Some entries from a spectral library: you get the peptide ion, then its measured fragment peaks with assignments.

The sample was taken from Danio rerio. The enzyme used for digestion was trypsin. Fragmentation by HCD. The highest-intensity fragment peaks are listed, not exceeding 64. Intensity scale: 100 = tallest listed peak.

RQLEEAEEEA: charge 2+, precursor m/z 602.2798
> productMz=129.066; RelativeIntensity=4
> productMz=129.103; RelativeIntensity=11
> productMz=130.050; RelativeIntensity=6
> productMz=131.082; RelativeIntensity=12
> productMz=136.076; RelativeIntensity=11
> productMz=147.113; RelativeIntensity=7
> productMz=155.082; RelativeIntensity=6
> productMz=159.077; RelativeIntensity=10
> productMz=173.092; RelativeIntensity=5
> productMz=175.119; RelativeIntensity=11
> productMz=183.077; RelativeIntensity=4
> productMz=201.088; RelativeIntensity=77; ion=y2-H2O+
> productMz=207.113; RelativeIntensity=5
> productMz=213.088; RelativeIntensity=7
> productMz=219.098; RelativeIntensity=9; ion=y2+
> productMz=226.156; RelativeIntensity=4
> productMz=227.211; RelativeIntensity=4
> productMz=227.227; RelativeIntensity=10
> productMz=228.099; RelativeIntensity=5
> productMz=231.098; RelativeIntensity=8; ion=int. EE-CO
> productMz=235.145; RelativeIntensity=5
> productMz=240.098; RelativeIntensity=6
> productMz=241.083; RelativeIntensity=41; ion=int. EE-H2O
> productMz=244.166; RelativeIntensity=33
> productMz=246.109; RelativeIntensity=5
> productMz=259.093; RelativeIntensity=25; ion=int. EE
> productMz=285.168; RelativeIntensity=4; ion=b2+
> productMz=304.163; RelativeIntensity=4
> productMz=312.120; RelativeIntensity=8
> productMz=330.131; RelativeIntensity=10; ion=y3-H2O+
> productMz=341.704; RelativeIntensity=5
> productMz=352.115; RelativeIntensity=4
> productMz=364.191; RelativeIntensity=4; ion=b6++
> productMz=370.126; RelativeIntensity=4
> productMz=398.252; RelativeIntensity=7; ion=b3+
> productMz=444.294; RelativeIntensity=6
> productMz=479.759; RelativeIntensity=7
> productMz=498.244; RelativeIntensity=5
> productMz=499.301; RelativeIntensity=4; ion=a4+
> productMz=523.277; RelativeIntensity=9
> productMz=527.295; RelativeIntensity=20; ion=b4+
> productMz=581.354; RelativeIntensity=9
> productMz=585.253; RelativeIntensity=5
> productMz=593.258; RelativeIntensity=7
> productMz=628.344; RelativeIntensity=8; ion=a5+
> productMz=656.338; RelativeIntensity=52; ion=b5+
> productMz=661.345; RelativeIntensity=6
> productMz=682.401; RelativeIntensity=15
> productMz=699.381; RelativeIntensity=13; ion=a6+
> productMz=709.363; RelativeIntensity=5; ion=b6-H2O+
> productMz=714.317; RelativeIntensity=8
> productMz=727.375; RelativeIntensity=57; ion=b6+
> productMz=811.449; RelativeIntensity=14
> productMz=819.353; RelativeIntensity=4
> productMz=828.423; RelativeIntensity=33; ion=a7+
> productMz=839.399; RelativeIntensity=5; ion=b7-NH3+
> productMz=856.418; RelativeIntensity=100; ion=b7+
> productMz=941.449; RelativeIntensity=7
> productMz=947.409; RelativeIntensity=6
> productMz=957.466; RelativeIntensity=37; ion=a8+
> productMz=967.455; RelativeIntensity=4; ion=b8-H2O+
> productMz=985.461; RelativeIntensity=78; ion=b8+
> productMz=1045.547; RelativeIntensity=10
> productMz=1114.505; RelativeIntensity=5; ion=b9+
Est. probability: 0.99

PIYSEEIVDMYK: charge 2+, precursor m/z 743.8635
> productMz=159.092; RelativeIntensity=6
> productMz=175.119; RelativeIntensity=6
> productMz=183.150; RelativeIntensity=100; ion=a2+
> productMz=186.124; RelativeIntensity=1
> productMz=187.145; RelativeIntensity=8
> productMz=200.140; RelativeIntensity=2
> productMz=201.124; RelativeIntensity=9
> productMz=211.145; RelativeIntensity=36; ion=b2+
> productMz=215.103; RelativeIntensity=2; ion=int. VD
> productMz=215.140; RelativeIntensity=3; ion=int. EI-CO
> productMz=217.082; RelativeIntensity=2; ion=int. SE
> productMz=227.213; RelativeIntensity=2
> productMz=227.230; RelativeIntensity=2
> productMz=228.135; RelativeIntensity=2
> productMz=229.119; RelativeIntensity=3
> productMz=243.135; RelativeIntensity=2; ion=int. EI
> productMz=249.161; RelativeIntensity=3
> productMz=251.103; RelativeIntensity=2; ion=int. YS
> productMz=259.093; RelativeIntensity=3; ion=int. EE
> productMz=310.177; RelativeIntensity=10; ion=y2+
> productMz=314.675; RelativeIntensity=2
> productMz=328.188; RelativeIntensity=2; ion=int. IVD
> productMz=343.162; RelativeIntensity=2
> productMz=346.124; RelativeIntensity=6; ion=int. SEE
> productMz=358.125; RelativeIntensity=1
> productMz=362.136; RelativeIntensity=2; ion=int. YSE-H2O
> productMz=372.176; RelativeIntensity=2; ion=int. EEI
> productMz=374.208; RelativeIntensity=6; ion=b3+
> productMz=380.145; RelativeIntensity=2; ion=int. YSE
> productMz=441.219; RelativeIntensity=10; ion=y3+
> productMz=457.231; RelativeIntensity=2; ion=int. EIVD
> productMz=459.209; RelativeIntensity=4; ion=int. SEEI
> productMz=461.240; RelativeIntensity=2; ion=b4+
> productMz=491.179; RelativeIntensity=1
> productMz=500.359; RelativeIntensity=1
> productMz=509.189; RelativeIntensity=7; ion=int. YSEE
> productMz=531.289; RelativeIntensity=3
> productMz=556.245; RelativeIntensity=13; ion=y4+
> productMz=558.281; RelativeIntensity=2
> productMz=572.274; RelativeIntensity=2; ion=b5-H2O+
> productMz=590.284; RelativeIntensity=2; ion=b5+
> productMz=594.278; RelativeIntensity=2
> productMz=622.273; RelativeIntensity=5
> productMz=628.343; RelativeIntensity=10
> productMz=655.313; RelativeIntensity=12; ion=y5+
> productMz=673.307; RelativeIntensity=3
> productMz=719.327; RelativeIntensity=5; ion=b6+
> productMz=768.398; RelativeIntensity=5; ion=y6+
> productMz=791.410; RelativeIntensity=4
> productMz=819.354; RelativeIntensity=2
> productMz=832.411; RelativeIntensity=3; ion=b7+
> productMz=836.372; RelativeIntensity=4
> productMz=897.440; RelativeIntensity=6; ion=y7+
> productMz=923.445; RelativeIntensity=2
> productMz=967.411; RelativeIntensity=2
> productMz=1009.048; RelativeIntensity=2
> productMz=1026.483; RelativeIntensity=4; ion=y8+
> productMz=1046.496; RelativeIntensity=2
> productMz=1113.517; RelativeIntensity=14; ion=y9+
> productMz=1258.573; RelativeIntensity=2; ion=y10-H2O+
> productMz=1276.579; RelativeIntensity=22; ion=y10+
> productMz=1277.583; RelativeIntensity=27; ion=y10+ 13C
> productMz=1389.661; RelativeIntensity=4; ion=y11+
> productMz=1390.669; RelativeIntensity=5; ion=y11+ 13C
Est. probability: 0.99